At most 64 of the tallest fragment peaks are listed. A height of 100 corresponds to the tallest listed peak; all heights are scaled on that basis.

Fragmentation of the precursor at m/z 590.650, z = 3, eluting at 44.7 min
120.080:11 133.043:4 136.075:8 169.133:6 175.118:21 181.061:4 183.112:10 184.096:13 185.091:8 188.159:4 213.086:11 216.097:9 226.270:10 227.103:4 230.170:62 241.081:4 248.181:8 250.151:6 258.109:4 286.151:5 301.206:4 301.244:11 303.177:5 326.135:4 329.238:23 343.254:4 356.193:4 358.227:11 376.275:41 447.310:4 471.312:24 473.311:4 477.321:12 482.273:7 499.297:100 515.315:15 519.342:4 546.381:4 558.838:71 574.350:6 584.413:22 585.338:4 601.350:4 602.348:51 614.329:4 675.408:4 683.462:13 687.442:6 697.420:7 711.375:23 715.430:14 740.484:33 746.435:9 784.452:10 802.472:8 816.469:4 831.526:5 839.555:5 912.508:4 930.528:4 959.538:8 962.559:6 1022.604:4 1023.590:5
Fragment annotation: y1+ (175.12) | intact tag (230.17) | y4++ (250.15) | y2-NH3+ (286.15) | a1+ (301.24) | y2+ (303.18) | b1+ (329.24) | y6++ (356.19) | y4-NH3+ (482.27) | y4+ (499.30) | b2+ (515.32) | a3+ (574.35) | b3+ (602.35) | y5+ (614.33) | a4+ (687.44) | b4-H2O+ (697.42) | y6+ (711.38) | b4+ (715.43) | b5-H2O+ (784.45) | b5+ (802.47) | b6-H2O+ (912.51) | b6+ (930.53)
Proposed peptide: (tmt)-VWSISQEPDPVQR
Conf.: 99%
Other possibilities: none
Modifications: a TMT 6/10/11-plex tag on the N-terminus; Formula: C76[13C]4H125N20[15N]O24; Share of listed intensity explained: 48%; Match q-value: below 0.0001; Protein: Tripartite motif-containing protein 14 (TRIM14, Q14142); Position in protein: 165-177; Taxon: Homo sapiens; Precursor neutral mass: 1768.928 Da

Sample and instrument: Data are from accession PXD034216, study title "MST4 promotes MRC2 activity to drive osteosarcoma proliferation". organism=Homo sapiens. Sample details: strain: SaOS-2; material: osteosarcoma cells; tmt mix: MST4 overexpression and empty vector control, three replicates each. Digestion: trypsin. Mass spectrometer: Orbitrap Fusion. Fragmentation method: HCD.